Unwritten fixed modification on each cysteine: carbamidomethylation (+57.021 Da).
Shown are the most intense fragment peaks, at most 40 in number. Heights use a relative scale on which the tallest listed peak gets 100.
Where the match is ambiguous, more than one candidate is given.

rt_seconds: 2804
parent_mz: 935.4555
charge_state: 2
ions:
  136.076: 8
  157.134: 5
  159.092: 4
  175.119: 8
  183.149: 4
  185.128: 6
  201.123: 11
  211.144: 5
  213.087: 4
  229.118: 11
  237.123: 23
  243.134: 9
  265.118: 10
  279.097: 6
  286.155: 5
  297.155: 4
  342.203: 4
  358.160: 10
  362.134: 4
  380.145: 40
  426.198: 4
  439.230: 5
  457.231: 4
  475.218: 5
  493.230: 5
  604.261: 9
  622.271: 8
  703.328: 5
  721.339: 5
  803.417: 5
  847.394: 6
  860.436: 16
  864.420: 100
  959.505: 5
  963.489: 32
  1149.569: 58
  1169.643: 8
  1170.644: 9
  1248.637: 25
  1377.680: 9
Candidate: TYDLEVWVPAQETYR
Estimated confidence: near certain
Modified residues: none | Monoisotopic mass: 1868.8945 Da | Matched intensity: 87% | Source protein: Serine--tRNA ligase (serS, B6ENN5) | Location: 345-359 | Order taken from the database: T1-Y2, P9-E12, T13-Y14
Peak identities: 864.420 y7, 1149.569 y9, 380.145 b3, 963.489 y8, 1248.637 y10, 237.123 a2, 201.123 int. DL-CO, 229.118 int. DL, 358.160 int. DLE, 265.118 b2, 604.261 b5-H2O, 1377.680 y11, 243.134 int. LE, 622.271 b5, 175.119 y1, 136.076 imm. Y, 279.097 int. YD, 847.394 y7-NH3, 439.230 y3, 493.230 b4, 286.155 int. VW, 721.339 b6, 703.328 b6-H2O, 475.218 b4-H2O, 297.155 int. PAQ, 457.231 int. DLEV, 362.134 b3-H2O, 342.203 int. LEV, 159.092 imm. W, 426.198 int. PAQE
Looks chimeric with: IAEETPELIHQAAIDPLVGPQAFQGR, charge 3, m/z 934.16; its peaks: 185.128 b2, 803.417 y7, 860.436 y8, 959.505 y9, 1169.643 y11

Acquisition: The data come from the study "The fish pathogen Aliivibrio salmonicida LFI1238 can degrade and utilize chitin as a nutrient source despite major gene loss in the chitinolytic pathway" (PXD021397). Sample from Aliivibrio salmonicida LFI1238. Recorded for this sample: strain: LFI1238; medium: minimal medium with 1% beta-chitin as sole carbon source; time: mid-exponential phase. Proteins were digested with trypsin. Spectra were recorded on Q Exactive using HCD fragmentation.